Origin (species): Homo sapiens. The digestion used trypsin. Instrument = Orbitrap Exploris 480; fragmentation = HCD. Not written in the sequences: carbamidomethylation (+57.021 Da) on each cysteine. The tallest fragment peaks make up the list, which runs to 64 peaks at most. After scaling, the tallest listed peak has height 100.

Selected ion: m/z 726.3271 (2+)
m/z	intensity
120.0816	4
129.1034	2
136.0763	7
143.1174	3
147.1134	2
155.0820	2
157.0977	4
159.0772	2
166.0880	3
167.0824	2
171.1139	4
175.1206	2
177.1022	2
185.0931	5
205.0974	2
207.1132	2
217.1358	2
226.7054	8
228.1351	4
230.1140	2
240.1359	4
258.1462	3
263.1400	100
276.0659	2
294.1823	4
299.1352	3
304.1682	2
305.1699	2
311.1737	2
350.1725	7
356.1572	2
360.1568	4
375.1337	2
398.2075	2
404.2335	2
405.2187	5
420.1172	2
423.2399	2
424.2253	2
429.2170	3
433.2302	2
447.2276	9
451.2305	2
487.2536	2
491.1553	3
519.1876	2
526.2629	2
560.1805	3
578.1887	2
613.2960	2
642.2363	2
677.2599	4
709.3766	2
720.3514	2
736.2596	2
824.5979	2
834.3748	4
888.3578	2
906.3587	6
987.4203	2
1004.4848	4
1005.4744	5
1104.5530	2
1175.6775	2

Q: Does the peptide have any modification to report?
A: No, none.

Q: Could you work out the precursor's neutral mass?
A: 1450.640 Da, calculated as (m/z − 1.00728) × 2.

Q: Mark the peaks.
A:
y1 166.0880
y2 263.1400
y3 350.1725
y4 447.2276
b2 171.1139
b3 258.1462
b6 487.2536
b10 906.3587
y4-H2O 429.2170
b3-H2O 240.1359
b4-H2O 311.1737
b5-H2O 398.2075
b7-H2O 526.2629
b8-H2O 613.2960
b10-H2O 888.3578
b11-H2O 987.4203
a2 143.1174
int PS-CO 157.0977
int AS 159.0772
int PS-H2O 167.0824
int PS 185.0931
int ASA 230.1140
int CD 276.0659
int CDV 375.1337
int GSCD 420.1172
imm. F 120.0816

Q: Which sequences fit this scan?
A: VASASAGSCDVPSPF
Confidence: confident
Alternative assignments: nothing close

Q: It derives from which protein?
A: Drebrin (DBN1, Q16643), residues 300 to 314.

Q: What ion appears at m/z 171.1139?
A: mz=171.1139; ion=b2; description=the first 2 residues (VA), charge 1+

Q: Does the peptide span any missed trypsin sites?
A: No, none.